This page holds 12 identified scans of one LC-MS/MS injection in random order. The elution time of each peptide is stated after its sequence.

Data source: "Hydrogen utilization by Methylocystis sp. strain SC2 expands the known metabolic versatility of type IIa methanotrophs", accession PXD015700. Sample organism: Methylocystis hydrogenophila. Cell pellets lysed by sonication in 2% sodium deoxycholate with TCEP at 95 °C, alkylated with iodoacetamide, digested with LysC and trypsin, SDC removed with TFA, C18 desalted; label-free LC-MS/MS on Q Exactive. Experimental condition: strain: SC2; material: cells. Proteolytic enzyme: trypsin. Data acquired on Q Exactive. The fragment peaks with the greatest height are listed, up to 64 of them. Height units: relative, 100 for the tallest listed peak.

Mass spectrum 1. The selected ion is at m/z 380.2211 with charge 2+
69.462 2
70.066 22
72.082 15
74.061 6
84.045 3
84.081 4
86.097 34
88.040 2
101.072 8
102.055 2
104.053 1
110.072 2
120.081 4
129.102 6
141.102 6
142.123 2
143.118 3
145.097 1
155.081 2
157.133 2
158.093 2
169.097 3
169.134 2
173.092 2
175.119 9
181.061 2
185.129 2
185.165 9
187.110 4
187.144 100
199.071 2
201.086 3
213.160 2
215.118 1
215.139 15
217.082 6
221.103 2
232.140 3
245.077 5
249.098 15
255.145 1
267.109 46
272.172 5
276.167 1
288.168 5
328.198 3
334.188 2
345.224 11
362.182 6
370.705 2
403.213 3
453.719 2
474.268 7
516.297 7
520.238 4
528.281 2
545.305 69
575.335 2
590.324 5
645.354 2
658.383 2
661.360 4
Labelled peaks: 175.119 (y1 +R), 232.140 (y2 +G), 345.224 (y3 +L), 474.268 (y4 +E), 545.305 (y5 +A), 658.383 (y6 +I), 215.139 (b2 +TI), 158.093 (y1-NH3), 328.198 (y3-NH3), 528.281 (y5-NH3), 74.061 (a1), 187.144 (a2), 157.133 (internal IA-CO), 173.092 (internal AE-CO), 185.129 (internal IA), 201.086 (internal AE), 84.045 (Imm-E-H2O), 86.097 (Imm-L/I), 102.055 (Imm-E)
Candidate: TIAELGR
Confidence: very strong
Retention time: 31.5 min

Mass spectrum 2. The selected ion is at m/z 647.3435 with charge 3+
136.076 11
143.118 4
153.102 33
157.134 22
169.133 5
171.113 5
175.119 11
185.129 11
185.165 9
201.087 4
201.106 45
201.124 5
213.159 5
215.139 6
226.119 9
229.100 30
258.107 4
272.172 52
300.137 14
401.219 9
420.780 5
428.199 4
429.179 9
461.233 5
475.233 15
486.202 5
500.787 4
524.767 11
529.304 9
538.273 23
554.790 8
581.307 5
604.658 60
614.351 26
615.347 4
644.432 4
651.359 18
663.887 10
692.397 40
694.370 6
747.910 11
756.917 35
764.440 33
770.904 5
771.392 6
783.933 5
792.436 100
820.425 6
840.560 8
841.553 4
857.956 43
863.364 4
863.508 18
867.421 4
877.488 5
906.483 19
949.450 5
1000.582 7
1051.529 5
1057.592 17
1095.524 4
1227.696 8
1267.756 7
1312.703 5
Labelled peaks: 175.119 (y1 +R), 272.172 (y2 +P), 401.219 (y3 +E), 538.273 (y4 +H), 651.359 (y5 +L), 764.440 (y6 +L), 863.508 (y7 +V), 500.787 (y8^2 +H), 1057.592 (y9 +G), 529.304 (y9^2), 1227.696 (y11 +GL), 614.351 (y11^2), 663.887 (y12^2 +V), 692.397 (y13^2 +G), 756.917 (y14^2 +E), 792.436 (y15^2 +A), 857.956 (y16^2 +M), 906.483 (y17^2 +P), 604.658 (y17^3), 226.119 (b3 +GAP), 428.199 (b5 +MA), 747.910 (y14-H2O^2), 143.118 (internal GL-CO), 171.113 (internal GL), 185.165 (internal VL-CO), 201.087 (internal AE), 201.106 (internal PM-CO), 213.159 (internal VL), 229.100 (internal PM), 258.107 (internal AEG), 300.137 (internal APM), 429.179 (internal PMAE), 486.202 (internal PMAEG)
Candidate: GAPMAEGVGLGHVLLHEPR
Confidence: very strong
Retention time: 68.6 min

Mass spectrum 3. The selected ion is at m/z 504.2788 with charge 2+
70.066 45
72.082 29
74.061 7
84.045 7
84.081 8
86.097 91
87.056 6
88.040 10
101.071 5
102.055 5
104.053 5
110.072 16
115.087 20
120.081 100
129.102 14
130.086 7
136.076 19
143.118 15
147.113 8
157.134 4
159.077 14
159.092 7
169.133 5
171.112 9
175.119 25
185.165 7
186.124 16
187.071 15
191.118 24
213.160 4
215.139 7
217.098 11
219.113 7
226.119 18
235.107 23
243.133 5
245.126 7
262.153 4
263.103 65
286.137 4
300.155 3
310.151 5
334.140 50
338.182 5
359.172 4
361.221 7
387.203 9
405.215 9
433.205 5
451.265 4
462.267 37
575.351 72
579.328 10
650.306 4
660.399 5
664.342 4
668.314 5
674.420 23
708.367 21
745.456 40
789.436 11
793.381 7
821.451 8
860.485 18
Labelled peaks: 175.119 (y1 +R), 262.153 (y2 +S), 361.221 (y3 +V), 462.267 (y4 +T), 575.351 (y5 +I), 674.420 (y6 +V), 745.456 (y7 +A), 860.485 (y8 +D), 263.103 (b2 +FD), 334.140 (b3 +A), 433.205 (b4 +V), 245.126 (y2-NH3), 235.107 (a2), 405.215 (a4), 143.118 (internal AV-CO), 159.077 (internal DA-CO), 171.112 (internal AV), 185.165 (internal VI-CO), 187.071 (internal DA), 213.160 (internal VI), 215.139 (internal IT), 72.082 (Imm-V), 74.061 (Imm-T), 86.097 (Imm-L/I), 88.040 (Imm-D), 120.081 (Imm-F)
Candidate: FDAVITVSR
Confidence: very strong
Retention time: 56.1 min

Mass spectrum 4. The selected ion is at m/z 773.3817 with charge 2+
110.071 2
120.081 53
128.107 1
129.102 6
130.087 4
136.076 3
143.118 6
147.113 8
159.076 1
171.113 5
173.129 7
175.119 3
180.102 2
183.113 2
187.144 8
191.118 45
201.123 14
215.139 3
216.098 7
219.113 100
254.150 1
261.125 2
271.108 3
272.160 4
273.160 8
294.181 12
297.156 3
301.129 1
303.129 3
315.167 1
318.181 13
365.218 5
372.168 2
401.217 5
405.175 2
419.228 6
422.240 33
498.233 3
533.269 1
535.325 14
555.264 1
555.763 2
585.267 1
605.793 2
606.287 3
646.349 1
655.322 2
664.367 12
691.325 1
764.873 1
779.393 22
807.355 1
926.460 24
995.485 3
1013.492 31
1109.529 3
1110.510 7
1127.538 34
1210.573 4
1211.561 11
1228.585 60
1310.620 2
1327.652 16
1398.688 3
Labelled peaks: 147.113 (y1 +K), 294.181 (y2 +F), 365.218 (y3 +A), 422.240 (y4 +G), 535.325 (y5 +I), 664.367 (y6 +E), 779.393 (y7 +D), 926.460 (y8 +F), 1013.492 (y9 +S), 1127.538 (y10 +N), 1228.585 (y11 +T), 1327.652 (y12 +V), 1398.688 (y13 +A), 219.113 (b2 +FA), 318.181 (b3 +V), 419.228 (b4 +T), 533.269 (b5 +N), 129.102 (y1-H2O), 130.087 (y1-NH3), 995.485 (y9-H2O), 1109.529 (y10-H2O), 1110.510 (y10-NH3), 555.264 (y10-H2O^2), 555.763 (y10-NH3^2), 1210.573 (y11-H2O), 1211.561 (y11-NH3), 605.793 (y11-H2O^2), 606.287 (y11-NH3^2), 1310.620 (y12-NH3), 655.322 (y12-H2O^2), 401.217 (b4-H2O), 191.118 (a2), 764.873 (p-NH3^2), 143.118 (internal AV-CO), 171.113 (internal AV), 173.129 (internal VT-CO), 183.113 (internal VT-H2O), 201.123 (internal VT), 216.098 (internal TN), 254.150 (internal AVT-H2O), 272.160 (internal AVT), 297.156 (internal VTN-H2O), 303.129 (internal TNS), 315.167 (internal VTN), 120.081 (Imm-F)
Candidate: FAVTNSFDEIGAFK
Confidence: very strong
Retention time: 87.3 min

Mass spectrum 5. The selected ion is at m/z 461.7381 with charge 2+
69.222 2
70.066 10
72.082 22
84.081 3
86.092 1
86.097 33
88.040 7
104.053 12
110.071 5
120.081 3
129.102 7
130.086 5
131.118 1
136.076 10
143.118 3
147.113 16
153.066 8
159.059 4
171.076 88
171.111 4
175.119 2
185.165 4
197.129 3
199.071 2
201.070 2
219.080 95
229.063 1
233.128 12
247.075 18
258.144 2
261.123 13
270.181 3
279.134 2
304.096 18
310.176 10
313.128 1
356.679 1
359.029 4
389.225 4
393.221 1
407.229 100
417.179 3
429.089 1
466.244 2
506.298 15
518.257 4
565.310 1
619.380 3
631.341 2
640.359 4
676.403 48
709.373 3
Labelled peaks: 147.113 (y1 +K), 310.176 (y2 +Y), 407.229 (y3 +P), 506.298 (y4 +V), 619.380 (y5 +L), 676.403 (y6 +G), 247.075 (b2 +DM), 304.096 (b3 +G), 417.179 (b4 +L), 129.102 (y1-H2O), 130.086 (y1-NH3), 229.063 (b2-H2O), 88.040 (a1), 219.080 (a2), 143.118 (internal GL-CO), 171.111 (internal GL), 197.129 (internal VP), 233.128 (internal PY-CO), 261.123 (internal PY), 270.181 (internal GLV), 70.066 (Imm-P), 72.082 (Imm-V), 84.081 (Imm-K-NH3), 86.097 (Imm-L/I), 104.053 (Imm-M), 136.076 (Imm-Y)
Candidate: DMGLVPYK
Confidence: very strong
Retention time: 56.5 min

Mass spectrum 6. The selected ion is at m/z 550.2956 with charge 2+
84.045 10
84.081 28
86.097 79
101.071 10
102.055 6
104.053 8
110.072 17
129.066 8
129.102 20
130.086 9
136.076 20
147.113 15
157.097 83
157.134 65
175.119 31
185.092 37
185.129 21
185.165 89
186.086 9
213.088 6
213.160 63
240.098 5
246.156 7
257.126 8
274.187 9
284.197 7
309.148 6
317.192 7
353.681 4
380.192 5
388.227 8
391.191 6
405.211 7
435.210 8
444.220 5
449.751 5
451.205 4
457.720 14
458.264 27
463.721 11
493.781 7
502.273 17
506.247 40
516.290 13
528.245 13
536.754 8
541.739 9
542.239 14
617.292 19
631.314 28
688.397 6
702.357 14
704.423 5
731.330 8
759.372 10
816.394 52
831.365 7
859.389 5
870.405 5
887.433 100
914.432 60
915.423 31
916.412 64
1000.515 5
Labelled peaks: 175.119 (y1 +R), 246.156 (y2 +A), 317.192 (y3 +A), 388.227 (y4 +A), 502.273 (y5 +N), 631.314 (y6 +E), 759.372 (y7 +Q), 380.192 (y7^2), 816.394 (y8 +G), 887.433 (y9 +A), 444.220 (y9^2), 1000.515 (y10 +L), 213.160 (b2 +VL), 284.197 (b3 +A), 870.405 (y9-NH3), 435.210 (y9-H2O^2), 185.165 (a2), 257.126 (internal AGQ), 84.045 (Imm-E-H2O), 86.097 (Imm-L/I), 101.071 (Imm-Q), 102.055 (Imm-E)
Candidate: VLAGQENAAAR
Confidence: very strong
Retention time: 18.4 min

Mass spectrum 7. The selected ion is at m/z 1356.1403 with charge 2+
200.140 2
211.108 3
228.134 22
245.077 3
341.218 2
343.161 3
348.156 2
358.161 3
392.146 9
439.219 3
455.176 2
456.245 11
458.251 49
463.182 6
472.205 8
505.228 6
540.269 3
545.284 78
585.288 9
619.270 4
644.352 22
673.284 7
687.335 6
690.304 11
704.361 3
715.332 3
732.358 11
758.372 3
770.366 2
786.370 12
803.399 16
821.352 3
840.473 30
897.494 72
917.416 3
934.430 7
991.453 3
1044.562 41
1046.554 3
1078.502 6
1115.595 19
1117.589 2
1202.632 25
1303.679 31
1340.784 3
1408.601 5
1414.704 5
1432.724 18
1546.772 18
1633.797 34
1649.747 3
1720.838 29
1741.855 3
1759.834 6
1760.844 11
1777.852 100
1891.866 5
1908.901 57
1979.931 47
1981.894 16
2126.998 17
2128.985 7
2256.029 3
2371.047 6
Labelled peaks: 458.251 (y3 +PWR), 545.284 (y4 +S), 644.352 (y5 +V), 840.473 (y7 +PV), 897.494 (y8 +G), 1044.562 (y9 +F), 1115.595 (y10 +A), 1202.632 (y11 +S), 1303.679 (y12 +T), 1432.724 (y13 +E), 1546.772 (y14 +N), 1633.797 (y15 +S), 1720.838 (y16 +S), 1777.852 (y17 +G), 1908.901 (y18 +M), 1979.931 (y19 +A), 2126.998 (y20 +F), 2256.029 (y21 +E), 2371.047 (y22 +D), 228.134 (b2 +LN), 341.218 (b3 +L), 456.245 (b4 +D), 585.288 (b5 +E), 732.358 (b6 +F), 803.399 (b7 +A), 934.430 (b8 +M), 991.453 (b9 +G), 1408.601 (b13), 1414.704 (y13-H2O), 1759.834 (y17-H2O), 1891.866 (y18-NH3), 211.108 (b2-NH3), 439.219 (b4-NH3), 715.332 (b6-NH3), 786.370 (b7-NH3), 917.416 (b8-NH3), 200.140 (a2), 704.361 (a6), 245.077 (internal DE), 343.161 (internal NLD), 348.156 (internal EFA), 358.161 (internal LDE), 392.146 (internal DEF), 463.182 (internal DEFA), 472.205 (internal NLDE), 505.228 (internal LDEF), 1760.844 (y17-H2O iso1)
Candidate: LNLDEFAMGSSNETSAFGPVVSPWR
Confidence: very strong
Retention time: 110.3 min

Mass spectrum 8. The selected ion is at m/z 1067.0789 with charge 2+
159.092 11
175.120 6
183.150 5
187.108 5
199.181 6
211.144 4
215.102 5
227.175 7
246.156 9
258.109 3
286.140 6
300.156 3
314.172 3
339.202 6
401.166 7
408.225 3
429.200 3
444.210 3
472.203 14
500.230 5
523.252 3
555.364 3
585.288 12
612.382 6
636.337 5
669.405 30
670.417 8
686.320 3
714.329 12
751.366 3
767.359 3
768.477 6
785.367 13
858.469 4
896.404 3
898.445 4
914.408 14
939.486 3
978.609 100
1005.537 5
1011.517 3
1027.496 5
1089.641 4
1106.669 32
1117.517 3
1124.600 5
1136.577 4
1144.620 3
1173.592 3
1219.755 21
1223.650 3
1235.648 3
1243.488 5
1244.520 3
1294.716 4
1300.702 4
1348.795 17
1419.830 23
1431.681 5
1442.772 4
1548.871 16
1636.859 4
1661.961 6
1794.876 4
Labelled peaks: 175.120 (y1 +R), 246.156 (y2 +A), 555.364 (y5 +PLV), 612.382 (y6 +G), 669.405 (y7 +G), 768.477 (y8 +V), 978.609 (y10 +PL), 1106.669 (y11 +Q), 1219.755 (y12 +L), 1348.795 (y13 +E), 1419.830 (y14 +A), 1548.871 (y15 +E), 1661.961 (y16 +L), 215.102 (b2 +DV), 286.140 (b3 +A), 401.166 (b4 +D), 472.203 (b5 +A), 585.288 (b6 +L), 714.329 (b7 +E), 785.367 (b8 +A), 914.408 (b9 +E), 1027.496 (b10 +L), 1089.641 (y11-NH3), 767.359 (b8-H2O), 896.404 (b9-H2O), 187.108 (a2), 444.210 (a5), 183.150 (internal PL-CO), 211.144 (internal PL), 258.109 (internal ADA), 300.156 (internal DAL), 314.172 (internal ALE), 339.202 (internal LQP), 429.200 (internal DALE)
Candidate: DVADALEAELQPLVGGPLVAR
Confidence: very strong
Retention time: 119.1 min

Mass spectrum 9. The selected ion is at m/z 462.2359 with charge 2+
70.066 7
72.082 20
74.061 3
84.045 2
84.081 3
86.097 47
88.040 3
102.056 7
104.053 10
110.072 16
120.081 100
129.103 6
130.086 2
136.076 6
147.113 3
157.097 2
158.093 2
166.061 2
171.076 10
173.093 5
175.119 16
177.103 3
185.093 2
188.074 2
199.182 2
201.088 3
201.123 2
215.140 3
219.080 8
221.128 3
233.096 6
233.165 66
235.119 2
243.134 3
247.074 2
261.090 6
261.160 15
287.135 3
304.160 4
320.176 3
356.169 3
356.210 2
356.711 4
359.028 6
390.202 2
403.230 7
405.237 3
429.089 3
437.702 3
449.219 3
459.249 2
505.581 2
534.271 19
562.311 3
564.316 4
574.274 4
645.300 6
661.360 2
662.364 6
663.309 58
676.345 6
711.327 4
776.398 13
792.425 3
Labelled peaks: 175.119 (y1 +R), 304.160 (y2 +E), 403.230 (y3 +V), 534.271 (y4 +M), 663.309 (y5 +E), 776.398 (y6 +L), 261.160 (b2 +FL), 390.202 (b3 +E), 158.093 (y1-NH3), 287.135 (y2-NH3), 645.300 (y5-H2O), 233.165 (a2), 215.140 (internal LE-CO), 233.096 (internal EM-CO), 243.134 (internal LE), 261.090 (internal EM), 72.082 (Imm-V), 84.045 (Imm-E-H2O), 86.097 (Imm-L/I), 102.056 (Imm-E), 104.053 (Imm-M), 120.081 (Imm-F)
Candidate: FLEMVER
Confidence: very strong
Retention time: 54.8 min

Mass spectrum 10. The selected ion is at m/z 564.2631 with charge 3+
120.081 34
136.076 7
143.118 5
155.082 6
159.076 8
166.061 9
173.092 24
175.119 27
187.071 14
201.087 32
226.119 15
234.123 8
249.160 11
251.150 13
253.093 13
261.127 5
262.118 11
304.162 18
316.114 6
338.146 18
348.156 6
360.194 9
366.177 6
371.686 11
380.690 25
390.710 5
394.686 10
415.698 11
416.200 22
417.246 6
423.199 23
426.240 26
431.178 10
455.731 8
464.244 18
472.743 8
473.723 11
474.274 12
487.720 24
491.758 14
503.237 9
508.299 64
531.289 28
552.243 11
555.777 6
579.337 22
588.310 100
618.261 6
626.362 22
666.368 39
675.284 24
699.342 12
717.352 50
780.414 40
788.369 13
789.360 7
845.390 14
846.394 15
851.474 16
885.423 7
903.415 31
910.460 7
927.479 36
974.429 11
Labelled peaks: 175.119 (y1 +R), 304.162 (y2 +E), 417.246 (y3 +I), 531.289 (y5 +GG), 588.310 (y6 +G), 717.352 (y7 +E), 846.394 (y8 +E), 903.415 (y9 +G), 251.150 (b2 +IH), 366.177 (b3 +D), 503.237 (b4 +H), 618.261 (b5 +D), 675.284 (b6 +G), 338.146 (b6^2), 788.369 (b7 +L), 394.686 (b7^2), 845.390 (b8 +G), 423.199 (b8^2), 974.429 (b9 +E), 487.720 (b9^2), 552.243 (b10^2 +E), 699.342 (y7-H2O), 159.076 (internal GE-CO), 187.071 (internal GE), 253.093 (internal HD), 316.114 (internal GEE)
Candidate: IHDHDGLGEEGGGIER
Confidence: very strong
Retention time: 26.2 min

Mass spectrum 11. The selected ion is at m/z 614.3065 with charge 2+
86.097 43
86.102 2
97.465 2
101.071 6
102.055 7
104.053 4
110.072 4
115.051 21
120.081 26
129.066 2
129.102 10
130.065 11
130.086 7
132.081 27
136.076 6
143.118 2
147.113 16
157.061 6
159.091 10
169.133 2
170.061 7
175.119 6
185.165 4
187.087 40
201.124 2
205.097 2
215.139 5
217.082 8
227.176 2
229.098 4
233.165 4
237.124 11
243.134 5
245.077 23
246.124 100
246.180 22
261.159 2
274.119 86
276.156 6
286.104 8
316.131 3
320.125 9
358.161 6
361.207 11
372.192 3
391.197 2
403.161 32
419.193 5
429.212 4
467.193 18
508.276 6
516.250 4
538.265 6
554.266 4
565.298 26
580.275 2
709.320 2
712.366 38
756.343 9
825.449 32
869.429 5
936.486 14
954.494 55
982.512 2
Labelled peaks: 147.113 (y1 +K), 246.180 (y2 +V), 361.207 (y3 +D), 508.276 (y4 +F), 565.298 (y5 +G), 712.366 (y6 +F), 825.449 (y7 +L), 954.494 (y8 +E), 274.119 (b2 +SW), 403.161 (b3 +E), 516.250 (b4 +L), 129.102 (y1-H2O), 130.086 (y1-NH3), 936.486 (y8-H2O), 246.124 (a2), 205.097 (internal FG), 215.139 (internal EL-CO), 233.165 (internal LF-CO), 243.134 (internal EL), 261.159 (internal LF), 316.131 (internal WE), 320.125 (internal GFD), 419.193 (internal GFDV), 429.212 (internal WEL), 467.193 (internal FGFD), 86.097 (Imm-L/I), 102.055 (Imm-E), 120.081 (Imm-F), 159.091 (Imm-W)
Candidate: SWELFGFDVK
Confidence: very strong
Retention time: 105.2 min

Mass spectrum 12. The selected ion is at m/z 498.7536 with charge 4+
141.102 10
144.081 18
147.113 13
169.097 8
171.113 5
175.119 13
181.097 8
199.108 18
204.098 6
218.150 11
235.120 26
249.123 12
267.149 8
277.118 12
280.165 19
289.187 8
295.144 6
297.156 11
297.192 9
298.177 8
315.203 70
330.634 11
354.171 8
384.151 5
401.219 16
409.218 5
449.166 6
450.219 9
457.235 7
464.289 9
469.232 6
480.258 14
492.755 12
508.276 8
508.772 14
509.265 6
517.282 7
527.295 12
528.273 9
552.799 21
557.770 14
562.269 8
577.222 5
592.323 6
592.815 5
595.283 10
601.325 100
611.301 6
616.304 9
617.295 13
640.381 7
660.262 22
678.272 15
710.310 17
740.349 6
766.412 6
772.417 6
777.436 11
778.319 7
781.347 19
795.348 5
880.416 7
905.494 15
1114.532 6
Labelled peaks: 147.113 (y1 +K), 218.150 (y2 +A), 289.187 (y3 +A), 527.295 (y5 +TH), 640.381 (y6 +I), 777.436 (y7 +H), 905.494 (y9 +GA), 517.282 (y10^2 +Q), 552.799 (y11^2 +A), 601.325 (y12^2 +P), 401.219 (y12^3), 772.417 (y15^2 +QTL), 277.118 (b2 +FE), 449.166 (b4 +GD), 577.222 (b5 +Q), 678.272 (b6 +T), 409.218 (y4-NH3), 508.276 (y10-H2O^2), 508.772 (y10-NH3^2), 592.323 (y12-H2O^2), 592.815 (y12-NH3^2), 660.262 (b6-H2O), 249.123 (a2), 141.102 (internal PA-CO), 169.097 (internal PA), 297.156 (internal PAQ)
Candidate: FEGDQTLPAQGAHITHAAK
Confidence: very strong
Retention time: 37.4 min